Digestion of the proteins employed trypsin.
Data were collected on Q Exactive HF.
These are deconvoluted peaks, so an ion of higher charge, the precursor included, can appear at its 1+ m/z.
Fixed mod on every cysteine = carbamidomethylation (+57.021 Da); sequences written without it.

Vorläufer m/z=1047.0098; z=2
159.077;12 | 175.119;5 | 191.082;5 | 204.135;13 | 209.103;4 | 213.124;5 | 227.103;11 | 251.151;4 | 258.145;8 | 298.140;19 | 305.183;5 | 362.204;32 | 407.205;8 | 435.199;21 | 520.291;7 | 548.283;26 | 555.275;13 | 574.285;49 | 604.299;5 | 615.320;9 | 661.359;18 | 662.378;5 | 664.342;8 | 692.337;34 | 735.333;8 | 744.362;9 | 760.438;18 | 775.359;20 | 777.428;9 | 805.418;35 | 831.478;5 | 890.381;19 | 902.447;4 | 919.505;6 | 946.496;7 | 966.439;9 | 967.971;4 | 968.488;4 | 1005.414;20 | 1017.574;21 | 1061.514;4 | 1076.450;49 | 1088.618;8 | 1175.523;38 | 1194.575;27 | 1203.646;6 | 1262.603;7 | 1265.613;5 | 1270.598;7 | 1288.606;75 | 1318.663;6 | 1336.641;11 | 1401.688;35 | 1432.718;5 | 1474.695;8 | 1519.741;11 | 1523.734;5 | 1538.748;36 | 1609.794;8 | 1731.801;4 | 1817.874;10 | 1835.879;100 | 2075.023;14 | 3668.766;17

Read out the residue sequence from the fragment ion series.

Precursor record: m/z 1047.0098 | charge 2+ | neutral mass 2092.005 Da.

y ladder, read from the C-terminal end, beginning with water plus a proton (19.018):
y2 204.135: +185.117 = a gap that may be G + K (this step gives no order)
y3 305.183: +101.048 = T
y4 362.204: +57.021 = G
y6 574.285: +212.081 = a gap that may be D + P (this step gives no order)
y8 775.359: +201.074 = a gap that may be N + S (this step gives no order)
y9 890.381: +115.022 = D
y10 1005.414: +115.033 = D
y11 1076.450: +71.036 = A
y12 1175.523: +99.073 = V
y13 1288.606: +113.083 = L/I
y14 1401.688: +113.082 = L/I
y15 1538.748: +137.060 = H
y16 1609.794: +71.046 = A
y18 1835.879: +226.085 = a gap that may be E + P (this step gives no order)
From the last y ion to the whole peptide (MH+): 257.13 = a gap that may be A + W, or E + K, or R + T (this step gives no order)

The b series goes from the N-terminus, and its starting value is a proton (1.007):
b2 159.077: +158.070 = a gap that may be A + S, or G + T (this step gives no order)
b3 258.145: +99.068 = V
b ion 555.275: +297.130 = a stretch that the mass alone does not identify
b ion 692.337: +137.062 = H
b ion 805.418: +113.081 = L/I
b ion 1017.574: +212.156 = a gap that may be L/I + V (this step gives no order)
b ion 1088.618: +71.044 = A
b ion 1203.646: +115.028 = D
b ion 1318.663: +115.017 = D
b ion 1432.718: +114.055 = N
b ion 1519.741: +87.023 = S

Reading, N- to C-terminus: [158.070]V[226.085]AHLLVADDNS[212.081]GT[185.117] (unresolved stretches are given as masses). Mass does not tell L from I, so L stands for either.

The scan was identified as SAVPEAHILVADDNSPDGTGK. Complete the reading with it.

158.070 = SA (calculated 158.069)
226.085 = PE (calculated 226.095)
212.081 = PD (calculated 212.080)
185.117 = GK (calculated 185.116)
Its calculated mass is 2092.007 Da, and the precursor gives 2092.005.

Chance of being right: 99%
Fragment matches: 159.077: b2, 204.135: y2, 209.103: int. AH, 227.103: int. PE, 251.151: int. HI, 258.145: b3, 298.140: int. PEA, 305.183: y3, 362.204: y4, 435.199: int. PEAH, 548.283: int. PEAHI, 555.275: b6, 574.285: y6, 664.342: a7, 692.337: b7, 775.359: y8, 777.428: a8, 805.418: b8, 890.381: y9, 967.971: y19++, 1005.414: y10, 1017.574: b10, 1076.450: y11, 1088.618: b11, 1175.523: y12, 1203.646: b12, 1270.598: y13-H2O, 1288.606: y13, 1318.663: b13, 1401.688: y14, 1432.718: b14, 1519.741: b15, 1538.748: y15, 1609.794: y16, 1817.874: y18-H2O, 1835.879: y18